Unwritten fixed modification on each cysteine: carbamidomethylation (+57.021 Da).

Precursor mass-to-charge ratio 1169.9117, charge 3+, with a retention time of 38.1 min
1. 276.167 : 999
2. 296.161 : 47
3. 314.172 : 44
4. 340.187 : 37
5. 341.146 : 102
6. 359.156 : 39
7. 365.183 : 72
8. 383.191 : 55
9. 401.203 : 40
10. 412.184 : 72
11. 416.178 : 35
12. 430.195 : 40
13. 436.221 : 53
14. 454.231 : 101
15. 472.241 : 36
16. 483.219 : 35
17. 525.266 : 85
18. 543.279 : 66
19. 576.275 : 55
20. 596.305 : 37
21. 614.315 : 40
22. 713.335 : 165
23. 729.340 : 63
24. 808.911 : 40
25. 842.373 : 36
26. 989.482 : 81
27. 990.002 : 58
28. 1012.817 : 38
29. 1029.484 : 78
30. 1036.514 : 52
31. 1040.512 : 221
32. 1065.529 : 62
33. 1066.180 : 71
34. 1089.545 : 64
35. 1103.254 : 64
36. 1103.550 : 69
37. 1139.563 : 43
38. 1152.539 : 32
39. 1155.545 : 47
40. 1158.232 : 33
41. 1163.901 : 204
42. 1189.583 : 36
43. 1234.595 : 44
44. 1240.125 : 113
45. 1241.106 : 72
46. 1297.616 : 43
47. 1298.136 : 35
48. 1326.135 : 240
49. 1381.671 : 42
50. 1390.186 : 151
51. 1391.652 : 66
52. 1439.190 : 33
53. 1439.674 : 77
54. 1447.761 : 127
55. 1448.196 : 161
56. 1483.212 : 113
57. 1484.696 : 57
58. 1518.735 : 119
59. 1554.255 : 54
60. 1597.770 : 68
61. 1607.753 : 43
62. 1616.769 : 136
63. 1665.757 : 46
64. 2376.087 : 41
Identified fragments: 276.167 = y2 +TR | 576.275 = y6 | 713.335 = y7 +H | 842.373 = y8 +E | 1040.512 = y10 +VV | 1155.545 = y11 +D | 1439.674 = y13 +HF | 1665.757 = y15 +PE | 989.482 = y18^2 +GVR | 1089.545 = y20^2 +TV | 1189.583 = y22^2 +TV | 1240.125 = y23^2 +T | 1297.616 = y24^2 +D | 1326.135 = y25^2 +G | 1390.186 = y26^2 +K | 1483.212 = y28^2 +AD | 1518.735 = y29^2 +A | 1554.255 = y30^2 +A | 1597.770 = y31^2 +S | 314.172 = b3 +EAL | 401.203 = b4 +S | 472.241 = b5 +A | 543.279 = b6 +A | 614.315 = b7 +A | 729.340 = b8 +D | 1029.484 = b11 +KGD | 1103.550 = b22^2 | 1234.595 = b24^2 +FD | 1616.769 = b32^2 | 1381.671 = y26-NH3^2 | 1439.190 = y27-NH3^2 | 296.161 = b3-H2O | 383.191 = b4-H2O | 454.231 = b5-H2O | 525.266 = b6-H2O | 596.305 = b7-H2O | 1607.753 = b32-H2O^2 | 1163.901 = prec-H2O^3 | 416.178 = internal-DKGD
Match: EALSAAADKGDTTVTVGVRPEHFDVVEHGAGDTR (confidence 0.99)
Modifications: none; Precursor mass error: +3.0 ppm; Share of listed intensity explained: 73%; Bond coverage: 21 of 33; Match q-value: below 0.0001

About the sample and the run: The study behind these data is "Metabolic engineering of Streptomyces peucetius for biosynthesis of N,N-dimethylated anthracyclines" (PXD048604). Species sampled: Streptomyces peucetius subsp. caesius. The peptides result from digestion with trypsin. How were the spectra acquired? On Q Exactive HF, using HCD.